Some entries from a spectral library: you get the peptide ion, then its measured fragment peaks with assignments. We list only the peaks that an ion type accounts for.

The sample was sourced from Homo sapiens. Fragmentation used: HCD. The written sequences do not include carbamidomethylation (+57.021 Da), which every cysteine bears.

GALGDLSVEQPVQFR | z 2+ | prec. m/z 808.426
101.072; 54 <a2>
102.056; 9 <imm. E>
120.081; 38 <imm. F>
175.119; 45 <y1>
242.150; 32 <b3>
286.140; 39 <internal LGD>
299.172; 12 <b4>
322.187; 14 <y2>
355.162; 9 <internal EQP>
357.178; 16 <internal VEQ>
396.188; 20 <b5-18>
414.198; 25 <b5>
450.246; 13 <y3>
499.290; 16 <a6>
527.282; 15 <b6>
596.307; 9 <b7-18>
646.368; 83 <y5>
774.426; 40 <y6>
903.470; 76 <y7>
1002.538; 39 <y8>
1089.570; 100 <y9>
1202.656; 20 <y10>
1374.709; 19 <y12>
How sure: almost certain, 99%

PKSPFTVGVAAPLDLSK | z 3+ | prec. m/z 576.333
120.082; 56 <imm. F>
129.103; 74 <y1-18>
130.087; 14 <y1-17>
141.103; 3 <internal AP-28>
143.119; 3 <internal VA-28>
147.113; 18 <y1>
157.098; 14 <b3(2+)>
169.098; 4 <internal AP>
171.114; 7 <internal VA>
173.129; 16 <internal TV-28>
183.113; 11 <internal TV-18>
183.150; 18 <internal PL-28>
201.124; 22 <internal TV>
211.145; 15 <internal PL>
217.135; 11 <internal PF-28>
226.156; 17 <b2>
228.135; 13 <internal GVA>
229.119; 4 <internal LD>
234.146; 11 <y2>
240.136; 4 <internal AAP>
242.152; 8 <internal VAA>
245.131; 8 <internal PF>
326.173; 36 <internal PLD>
336.702; 39 <y6(2+)>
347.230; 13 <y3>
370.212; 4 <b7-18(2+)>
397.211; 11 <internal APLD>
433.207; 3 <internal SPFT>
439.256; 8 <internal PLDL>
448.260; 4 <b9-18(2+)>
462.257; 14 <y4>
526.290; 9 <internal PLDLS>
640.352; 8 <b6-18>
654.383; 8 <y6-18>
658.362; 4 <b6>
672.396; 100 <y6>
743.435; 38 <y7>
796.440; 12 <b8-18>
814.463; 78 <y8>
913.521; 10 <b9>
970.561; 23 <y10>
How sure: almost certain, 99%